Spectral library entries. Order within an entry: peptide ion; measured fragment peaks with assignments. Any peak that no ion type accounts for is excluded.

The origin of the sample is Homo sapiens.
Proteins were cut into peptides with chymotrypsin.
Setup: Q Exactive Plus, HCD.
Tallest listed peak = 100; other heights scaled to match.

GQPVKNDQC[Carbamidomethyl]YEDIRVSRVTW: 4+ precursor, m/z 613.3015
136.08 → 8 immonium Y
169.06 → 46 b_2-NH3
169.13 → 26 PV-CO internal
186.09 → 46 b_2
197.13 → 10 PV internal
205.10 → 5 y_1
508.80 → 100 y_8++
554.29 → 6 PVKND internal
566.31 → 5 y_9++
567.03 → 14 y_18++++
567.28 → 13 y_18++++ 13C
630.84 → 5 y_10++
690.33 → 32 y_16+++
712.37 → 12 y_11++
723.35 → 14 y_17+++
755.71 → 76 y_18+++
792.38 → 14 y_12++
847.90 → 4 y_13-NH3++
848.40 → 5 y_13-NH3++ 13C
856.41 → 14 y_13++
913.93 → 11 y_14++
970.95 → 36 y_15++
1034.99 → 21 y_16++
Certainty: 99%